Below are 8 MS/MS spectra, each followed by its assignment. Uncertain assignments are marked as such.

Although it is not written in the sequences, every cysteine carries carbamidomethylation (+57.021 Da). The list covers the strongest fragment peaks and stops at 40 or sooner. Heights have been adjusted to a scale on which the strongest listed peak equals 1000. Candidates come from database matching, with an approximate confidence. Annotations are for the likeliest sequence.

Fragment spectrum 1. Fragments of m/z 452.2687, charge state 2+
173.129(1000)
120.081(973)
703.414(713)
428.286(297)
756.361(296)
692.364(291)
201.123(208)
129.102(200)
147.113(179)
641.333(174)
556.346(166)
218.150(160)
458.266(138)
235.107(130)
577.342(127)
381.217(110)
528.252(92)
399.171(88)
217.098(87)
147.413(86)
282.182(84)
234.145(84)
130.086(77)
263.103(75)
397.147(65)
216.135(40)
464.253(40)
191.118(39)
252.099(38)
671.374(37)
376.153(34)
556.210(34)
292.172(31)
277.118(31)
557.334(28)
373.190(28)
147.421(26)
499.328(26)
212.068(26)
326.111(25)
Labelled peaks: 120.081 (imm(F)); 129.102 (y1-H2O); 130.086 (y1-NH3); 147.113 (y1); 173.129 (a2); 201.123 (b2); 218.150 (y2); 282.182 (int APL); 373.190 (int FGAP); 428.286 (y4); 499.328 (y5); 556.346 (y6); 703.414 (y7)
Suggested sequence: TVFGAPLAK
Assignment confidence: strong, 95%
Runners-up: none
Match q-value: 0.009; Neutral mass: 902.523 Da; Order not fixed by the main ion series: T1-V2, P6-L7

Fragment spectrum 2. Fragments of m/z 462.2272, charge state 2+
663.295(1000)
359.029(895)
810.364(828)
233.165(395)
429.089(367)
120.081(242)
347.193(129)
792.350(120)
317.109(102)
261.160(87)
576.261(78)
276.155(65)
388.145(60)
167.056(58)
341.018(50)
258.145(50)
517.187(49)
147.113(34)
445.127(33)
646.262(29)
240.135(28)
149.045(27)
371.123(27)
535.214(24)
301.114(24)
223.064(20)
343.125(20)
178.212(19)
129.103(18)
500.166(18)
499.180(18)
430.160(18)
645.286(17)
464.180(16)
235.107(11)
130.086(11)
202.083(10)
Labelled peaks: 120.081 (imm(F)); 129.103 (y1-H2O); 130.086 (y1-NH3); 147.113 (y1); 202.083 (int SN); 233.165 (a2); 235.107 (int FS); 258.145 (y2-H2O); 261.160 (b2); 276.155 (y2); 301.114 (int NDA); 317.109 (int SND); 347.193 (y3); 388.145 (int SNDA); 430.160 (int NDAE); 464.180 (int FSND); 576.261 (y5); 645.286 (y6-H2O); 646.262 (y6-NH3); 663.295 (y6); 792.350 (y7-H2O); 810.364 (y7)
Suggested sequence: IFSNDAEK
Assignment confidence: strong, 95%
Runners-up: none
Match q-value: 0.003; Neutral mass: 922.440 Da; Order not fixed by the main ion series: N4-D5

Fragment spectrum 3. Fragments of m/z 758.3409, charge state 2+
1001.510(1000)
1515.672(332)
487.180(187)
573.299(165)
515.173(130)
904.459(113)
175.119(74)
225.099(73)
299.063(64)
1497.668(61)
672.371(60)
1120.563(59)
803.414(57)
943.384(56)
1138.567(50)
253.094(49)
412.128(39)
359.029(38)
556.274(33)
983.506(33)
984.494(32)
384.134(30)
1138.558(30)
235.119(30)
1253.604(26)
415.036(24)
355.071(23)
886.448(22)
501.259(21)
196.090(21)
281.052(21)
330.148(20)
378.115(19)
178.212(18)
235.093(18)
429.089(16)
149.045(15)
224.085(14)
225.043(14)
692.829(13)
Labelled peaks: 175.119 (y1); 225.099 (int DH-CO); 235.093 (a2); 235.119 (int HP); 253.094 (int DH); 330.148 (int PTM); 378.115 (b3); 384.134 (int MDH); 487.180 (a4); 501.259 (y9++); 515.173 (b4); 556.274 (y5-NH3); 573.299 (y5); 672.371 (y6); 692.829 (y12++); 803.414 (y7); 886.448 (y8-H2O); 904.459 (y8); 943.384 (b8); 983.506 (y9-H2O); 984.494 (y9-NH3); 1001.510 (y9); 1120.563 (y10-H2O); 1138.567 (y10); 1253.604 (y11); 1515.672 (precursor)
Suggested sequence: MMDHPTMVPVSDR
Assignment confidence: very strong, 99%
Runners-up: none
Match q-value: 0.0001; Neutral mass: 1514.667 Da; Order not fixed by the main ion series: P9-D12

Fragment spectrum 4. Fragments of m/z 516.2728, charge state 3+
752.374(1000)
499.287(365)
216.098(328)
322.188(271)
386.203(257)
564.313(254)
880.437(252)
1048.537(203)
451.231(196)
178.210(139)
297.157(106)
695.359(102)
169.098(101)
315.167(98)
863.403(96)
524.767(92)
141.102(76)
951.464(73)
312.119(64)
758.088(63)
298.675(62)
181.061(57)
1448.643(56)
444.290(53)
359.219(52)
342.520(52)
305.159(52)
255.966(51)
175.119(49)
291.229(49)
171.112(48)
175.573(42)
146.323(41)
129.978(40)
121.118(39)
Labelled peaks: 141.102 (int PA-CO); 169.098 (int PA); 171.112 (int VA); 175.119 (y1); 216.098 (b2); 297.157 (b3-H2O); 305.159 (y2-NH3); 315.167 (b3); 322.188 (y2); 386.203 (b4); 451.231 (y3); 499.287 (b5); 524.767 (y9++); 564.313 (y4); 695.359 (y5); 752.374 (y6); 863.403 (y7-NH3); 880.437 (y7); 951.464 (y8); 1048.537 (y9)
Suggested sequence: SQVALPAQGMIEFR
Assignment confidence: very strong, 99%
Runners-up: none
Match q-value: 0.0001; Neutral mass: 1545.797 Da; Order not fixed by the main ion series: S1-Q2

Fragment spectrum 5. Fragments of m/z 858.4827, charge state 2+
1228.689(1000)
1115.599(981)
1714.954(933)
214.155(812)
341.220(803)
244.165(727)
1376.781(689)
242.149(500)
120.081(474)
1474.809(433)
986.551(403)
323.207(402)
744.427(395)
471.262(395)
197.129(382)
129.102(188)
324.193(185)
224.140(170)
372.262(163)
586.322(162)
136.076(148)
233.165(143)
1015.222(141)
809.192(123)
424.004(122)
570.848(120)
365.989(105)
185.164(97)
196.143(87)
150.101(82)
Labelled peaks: 120.081 (imm(F)); 129.102 (y1-H2O); 214.155 (a2); 224.140 (b2-H2O); 242.149 (b2); 244.165 (y2); 323.207 (b3-H2O); 324.193 (b3-NH3); 341.220 (b3); 372.262 (y3); 471.262 (b4-NH3); 744.427 (y7); 986.551 (y9); 1115.599 (y10); 1228.689 (y11); 1474.809 (y13)
Suggested sequence: QLVFLEELAEATKPK
Assignment confidence: very strong, 99%
Runners-up: none
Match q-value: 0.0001; Neutral mass: 1714.951 Da; Order not fixed by the main ion series: Q1-L2, E7-L8, A9-T12, P14-K15

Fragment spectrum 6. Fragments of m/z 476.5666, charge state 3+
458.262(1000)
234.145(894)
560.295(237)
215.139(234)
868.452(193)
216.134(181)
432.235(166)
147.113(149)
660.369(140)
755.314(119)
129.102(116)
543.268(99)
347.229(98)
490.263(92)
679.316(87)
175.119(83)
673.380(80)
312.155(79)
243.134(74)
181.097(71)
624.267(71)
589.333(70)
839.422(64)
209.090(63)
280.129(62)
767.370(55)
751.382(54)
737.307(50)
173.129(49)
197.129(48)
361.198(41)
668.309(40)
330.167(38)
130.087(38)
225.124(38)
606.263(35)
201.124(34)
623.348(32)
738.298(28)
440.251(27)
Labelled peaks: 175.119 (y1); 361.198 (y2); 432.235 (y3); 543.268 (y4-NH3); 560.295 (y4); 606.263 (b6-H2O); 624.267 (b6); 673.380 (y5); 737.307 (b7-H2O); 755.314 (b7)
Suggested sequence: AQAHESMLQAWR
Assignment confidence: very strong, 99%
Runners-up: none
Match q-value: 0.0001; Neutral mass: 1426.678 Da; Order not fixed by the main ion series: A1-S6

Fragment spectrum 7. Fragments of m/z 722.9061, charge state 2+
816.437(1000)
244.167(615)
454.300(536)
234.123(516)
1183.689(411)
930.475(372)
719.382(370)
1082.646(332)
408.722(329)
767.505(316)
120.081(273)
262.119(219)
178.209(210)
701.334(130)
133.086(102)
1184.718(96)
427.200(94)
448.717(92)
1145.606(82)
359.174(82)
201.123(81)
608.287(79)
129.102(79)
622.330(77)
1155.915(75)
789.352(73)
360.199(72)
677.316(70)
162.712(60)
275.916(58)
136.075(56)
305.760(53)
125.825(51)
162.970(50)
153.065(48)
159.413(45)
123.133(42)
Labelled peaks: 120.081 (imm(F)); 129.102 (y1-H2O); 201.123 (int LS); 234.123 (a2); 244.167 (y2); 262.119 (b2); 454.300 (y4); 767.505 (y7); 1082.646 (y10); 1183.689 (y11)
Suggested sequence: NFTSDLSIIPIPK
Assignment confidence: strong, 90%
Runners-up: none
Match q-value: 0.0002; Neutral mass: 1443.798 Da; Order not fixed by the main ion series: N1-F2, S4-L6, S7-I9, P10-I11, P12-K13

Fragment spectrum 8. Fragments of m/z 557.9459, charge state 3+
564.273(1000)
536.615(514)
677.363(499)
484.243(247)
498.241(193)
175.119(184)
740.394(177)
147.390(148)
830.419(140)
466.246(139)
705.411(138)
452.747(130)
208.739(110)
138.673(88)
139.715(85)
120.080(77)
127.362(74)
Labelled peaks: 175.119 (y1); 498.241 (b8++); 536.615 (precursor-CH4SO+++); 564.273 (y5); 677.363 (y6)
Suggested sequence: TENRPM(+15.99)IHISTSNR
Assignment confidence: weak, 60%
Runners-up: another sequence or form (weak, 40%)
Neutral mass: 1670.816 Da

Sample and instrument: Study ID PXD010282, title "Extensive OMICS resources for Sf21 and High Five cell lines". The study's record names Spodoptera frugiperda and Trichoplusia ni. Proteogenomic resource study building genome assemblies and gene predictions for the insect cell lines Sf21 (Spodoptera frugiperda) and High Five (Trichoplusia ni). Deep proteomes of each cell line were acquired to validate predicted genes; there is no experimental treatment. Peptides were generated by digestion with trypsin. Fragment peaks have been charge-reduced to 1+ wherever their charge could be determined.